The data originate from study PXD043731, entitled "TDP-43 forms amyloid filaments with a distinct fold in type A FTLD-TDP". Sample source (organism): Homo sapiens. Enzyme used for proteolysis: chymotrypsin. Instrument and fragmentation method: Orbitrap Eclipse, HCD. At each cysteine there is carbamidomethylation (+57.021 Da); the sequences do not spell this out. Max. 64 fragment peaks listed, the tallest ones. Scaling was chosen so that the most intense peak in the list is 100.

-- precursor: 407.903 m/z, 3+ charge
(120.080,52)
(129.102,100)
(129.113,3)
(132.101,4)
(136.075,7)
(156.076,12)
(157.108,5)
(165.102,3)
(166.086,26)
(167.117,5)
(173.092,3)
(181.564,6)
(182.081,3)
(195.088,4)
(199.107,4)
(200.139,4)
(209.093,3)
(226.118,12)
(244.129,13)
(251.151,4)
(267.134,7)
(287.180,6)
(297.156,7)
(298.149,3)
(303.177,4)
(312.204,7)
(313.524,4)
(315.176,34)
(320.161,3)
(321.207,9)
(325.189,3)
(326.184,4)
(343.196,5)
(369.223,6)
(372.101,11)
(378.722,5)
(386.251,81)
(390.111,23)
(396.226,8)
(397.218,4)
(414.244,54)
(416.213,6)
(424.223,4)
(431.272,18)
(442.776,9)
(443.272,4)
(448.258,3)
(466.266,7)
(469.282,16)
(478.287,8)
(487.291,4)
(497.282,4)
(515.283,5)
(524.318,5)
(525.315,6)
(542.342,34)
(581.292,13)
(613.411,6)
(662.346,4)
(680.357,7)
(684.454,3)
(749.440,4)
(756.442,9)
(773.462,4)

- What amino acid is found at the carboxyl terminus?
  That is phenylalanine (F).

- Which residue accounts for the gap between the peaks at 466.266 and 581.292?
  The gap equals 115.026 and corresponds to aspartate (D), which has a residue mass of 115.027.

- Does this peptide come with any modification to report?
  No reportable modification.

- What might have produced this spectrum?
  1. RTGVKVDKATF, confident, 99%

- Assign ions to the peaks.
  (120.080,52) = immonium F
(129.102,100) = none
(129.113,3) = a(1)
(132.101,4) = none
(136.075,7) = none
(156.076,12) = none
(157.108,5) = none
(165.102,3) = none
(166.086,26) = y(1)
(167.117,5) = none
(173.092,3) = AT internal
(181.564,6) = none
(182.081,3) = none
(195.088,4) = none
(199.107,4) = none
(200.139,4) = KA internal
(209.093,3) = none
(226.118,12) = none
(244.129,13) = DK internal
(251.151,4) = none
(267.134,7) = y(2)
(287.180,6) = a(3)
(297.156,7) = none
(298.149,3) = b(3)-NH3
(303.177,4) = y(8)+++
(312.204,7) = b(6)-H2O++
(313.524,4) = none
(315.176,34) = b(3)
(320.161,3) = y(3)-H2O
(321.207,9) = b(6)++
(325.189,3) = none
(326.184,4) = none
(343.196,5) = KVD internal
(369.223,6) = none
(372.101,11) = none
(378.722,5) = b(7)++
(386.251,81) = a(4)
(390.111,23) = none
(396.226,8) = none
(397.218,4) = b(4)-NH3
(414.244,54) = b(4)
(416.213,6) = DKAT internal
(424.223,4) = none
(431.272,18) = none
(442.776,9) = none
(443.272,4) = none
(448.258,3) = y(4)-H2O
(466.266,7) = y(4)
(469.282,16) = b(9)-H2O++
(478.287,8) = b(9)++
(487.291,4) = none
(497.282,4) = none
(515.283,5) = none
(524.318,5) = none
(525.315,6) = b(5)-NH3
(542.342,34) = b(5)
(581.292,13) = y(5)
(613.411,6) = none
(662.346,4) = y(6)-H2O
(680.357,7) = y(6)
(684.454,3) = none
(749.440,4) = none
(756.442,9) = b(7)
(773.462,4) = none